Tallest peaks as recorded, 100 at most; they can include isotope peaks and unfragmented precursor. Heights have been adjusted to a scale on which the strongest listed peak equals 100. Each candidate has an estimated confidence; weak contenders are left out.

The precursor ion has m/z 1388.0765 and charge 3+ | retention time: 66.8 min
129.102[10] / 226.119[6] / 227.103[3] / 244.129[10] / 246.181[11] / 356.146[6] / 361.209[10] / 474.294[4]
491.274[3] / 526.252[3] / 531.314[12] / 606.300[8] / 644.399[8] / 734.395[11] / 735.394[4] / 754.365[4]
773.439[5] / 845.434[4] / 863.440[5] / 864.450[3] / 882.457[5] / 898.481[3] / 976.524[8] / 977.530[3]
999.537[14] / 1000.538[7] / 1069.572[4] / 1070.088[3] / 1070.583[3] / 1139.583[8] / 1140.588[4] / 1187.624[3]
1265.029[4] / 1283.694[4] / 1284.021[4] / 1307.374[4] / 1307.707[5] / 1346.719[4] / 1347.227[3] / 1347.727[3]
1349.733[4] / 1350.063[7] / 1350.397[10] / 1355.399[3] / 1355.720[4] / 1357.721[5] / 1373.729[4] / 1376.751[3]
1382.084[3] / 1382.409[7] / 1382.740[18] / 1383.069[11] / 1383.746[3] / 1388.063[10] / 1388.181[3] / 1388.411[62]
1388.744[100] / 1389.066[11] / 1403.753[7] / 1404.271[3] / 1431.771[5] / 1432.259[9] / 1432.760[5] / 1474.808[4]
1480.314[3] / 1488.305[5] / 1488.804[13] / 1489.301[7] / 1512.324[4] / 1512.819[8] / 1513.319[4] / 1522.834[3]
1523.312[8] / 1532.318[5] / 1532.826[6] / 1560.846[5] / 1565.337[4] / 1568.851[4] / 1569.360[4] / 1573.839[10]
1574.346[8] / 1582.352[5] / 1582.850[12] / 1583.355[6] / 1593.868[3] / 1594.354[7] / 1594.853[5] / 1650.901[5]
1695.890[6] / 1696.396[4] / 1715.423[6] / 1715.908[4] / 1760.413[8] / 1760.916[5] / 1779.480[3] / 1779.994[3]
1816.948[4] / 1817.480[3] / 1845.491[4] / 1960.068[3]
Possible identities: {"DKAGPHKEIYPYVIQELRPTLNELGISTPEELGLDKV": "99%"}
PTMs: none; Chemical formula: C188H301N47O59; Calculated monoisotopic mass: 4161.1998 Da; Mass error: +1.9 ppm; Intensity explained: 47%; Bonds covered: 19 of 36; Taxon: Homo sapiens
Marked peaks:
b2-H2O 226.119
b2-NH3 227.103
b2 244.129
y2 246.181
internal PEE 356.146
y3 361.209
y4 474.294
internal PEELG 526.252
y5 531.314
b6 606.300
y6 644.399
b7 734.395
b7 isotope 735.394
y7 773.439
b8-H2O 845.434
b8 863.440
b8 isotope 864.450
b9 976.524
b9 isotope 977.530
y9 999.537
y9 isotope 1000.538
b18++ 1069.572
b10 1139.583
b10 isotope 1140.588
y11 1187.624
b23++ 1346.719
b23++ isotope 1347.227
b23++ 2nd isotope 1347.727
y36+++ 1349.733
y36+++ isotope 1350.063
y36+++ 2nd isotope 1350.397
y13 1357.721
p-H2O+++ 1382.084
p-H2O+++ isotope 1382.409
p-H2O+++ 2nd isotope 1382.740
p-H2O+++ 3rd isotope 1383.069
b25++ 1431.771
b26++ 1488.305
b26++ isotope 1488.804
b26++ 2nd isotope 1489.301
y27++ 1512.324
y27++ isotope 1512.819
y27++ 2nd isotope 1513.319
b27-NH3++ 1523.312
b28-NH3++ 1573.839
b28-NH3++ isotope 1574.346
b28++ 1582.352
b28++ isotope 1582.850
b28++ 2nd isotope 1583.355
y28++ 1593.868
y16-H2O 1695.890

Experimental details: Species sampled: Homo sapiens. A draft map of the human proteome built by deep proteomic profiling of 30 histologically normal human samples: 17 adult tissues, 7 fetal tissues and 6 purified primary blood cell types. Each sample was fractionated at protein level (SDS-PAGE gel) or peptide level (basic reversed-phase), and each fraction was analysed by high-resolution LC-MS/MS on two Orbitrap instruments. Recorded for this sample: clinical group: histologically normal; time: fetal; material: heart; extract: basic reversed-phase peptide fractionation; method: basic reversed-phase fractionation, LTQ Orbitrap Elite; fraction: 20. Peptides were fragmented with HCD.